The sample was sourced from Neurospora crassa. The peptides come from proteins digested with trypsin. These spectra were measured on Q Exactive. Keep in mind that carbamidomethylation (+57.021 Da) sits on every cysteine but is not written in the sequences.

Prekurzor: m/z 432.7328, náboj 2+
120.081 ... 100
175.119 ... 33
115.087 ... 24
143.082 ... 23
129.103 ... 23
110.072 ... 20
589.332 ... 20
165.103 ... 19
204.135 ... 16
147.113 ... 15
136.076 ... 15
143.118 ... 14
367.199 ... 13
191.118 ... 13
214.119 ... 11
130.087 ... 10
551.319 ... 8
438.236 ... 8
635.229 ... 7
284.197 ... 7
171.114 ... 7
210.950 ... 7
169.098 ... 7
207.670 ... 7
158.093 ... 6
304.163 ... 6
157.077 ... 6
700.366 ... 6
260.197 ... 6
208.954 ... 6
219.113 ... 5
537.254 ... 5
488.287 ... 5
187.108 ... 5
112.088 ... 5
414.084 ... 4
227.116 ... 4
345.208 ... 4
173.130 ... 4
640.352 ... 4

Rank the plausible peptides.
FQTALER
Confidence: almost certain

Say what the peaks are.
ion	m/z
imm(F)	120.08
y1	175.12
y5	589.33
y1-NH3	158.09
y2	304.16
y6-NH3	700.37
y4	488.29
imm(R-NH3)	112.09

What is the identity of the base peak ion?
At m/z 120.081 the ion is imm(F), which denotes the immonium ion of phenylalanine.